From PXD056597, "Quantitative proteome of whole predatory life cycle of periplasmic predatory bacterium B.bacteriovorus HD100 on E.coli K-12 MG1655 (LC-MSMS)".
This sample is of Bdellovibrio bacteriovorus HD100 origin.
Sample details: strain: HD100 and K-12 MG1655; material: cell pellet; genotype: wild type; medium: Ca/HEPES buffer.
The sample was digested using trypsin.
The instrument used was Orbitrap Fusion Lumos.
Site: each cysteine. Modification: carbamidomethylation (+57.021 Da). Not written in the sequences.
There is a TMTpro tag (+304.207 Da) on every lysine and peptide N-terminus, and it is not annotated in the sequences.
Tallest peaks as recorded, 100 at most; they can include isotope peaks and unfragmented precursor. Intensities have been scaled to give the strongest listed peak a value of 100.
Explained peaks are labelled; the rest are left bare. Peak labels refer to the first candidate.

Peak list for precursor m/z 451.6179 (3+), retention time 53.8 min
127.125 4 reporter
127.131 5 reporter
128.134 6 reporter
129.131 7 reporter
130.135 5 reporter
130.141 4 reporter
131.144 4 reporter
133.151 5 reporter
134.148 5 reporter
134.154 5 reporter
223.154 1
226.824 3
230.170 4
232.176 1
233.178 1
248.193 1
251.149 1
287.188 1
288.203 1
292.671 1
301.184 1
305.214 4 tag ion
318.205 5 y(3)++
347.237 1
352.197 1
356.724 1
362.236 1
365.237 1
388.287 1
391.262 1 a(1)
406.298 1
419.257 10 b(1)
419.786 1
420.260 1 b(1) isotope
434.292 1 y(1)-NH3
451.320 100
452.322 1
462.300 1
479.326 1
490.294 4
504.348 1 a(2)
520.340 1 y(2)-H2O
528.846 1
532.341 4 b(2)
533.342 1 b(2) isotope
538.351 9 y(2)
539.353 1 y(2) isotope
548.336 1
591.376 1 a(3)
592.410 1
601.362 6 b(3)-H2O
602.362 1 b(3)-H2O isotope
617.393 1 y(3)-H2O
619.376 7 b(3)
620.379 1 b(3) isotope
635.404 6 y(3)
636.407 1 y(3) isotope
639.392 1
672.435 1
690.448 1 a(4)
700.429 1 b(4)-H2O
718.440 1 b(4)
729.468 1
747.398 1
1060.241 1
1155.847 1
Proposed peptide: NLSVPSK (90%)
PTMs: only the fixed ones
Chemical formula: C48[13C]14H107N11[15N]4O17
Monoisotopic mass: 1351.8320 Da
Precursor mass error: -0.1 ppm
Explained intensity: 46%
Cleavages seen: 5 of 6
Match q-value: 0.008
Protein: Subtilisin-like serine protease (Bd2321, Q6MKR4)
Taxon: Bdellovibrio bacteriovorus
Order not fixed by the main ion series: S6-K7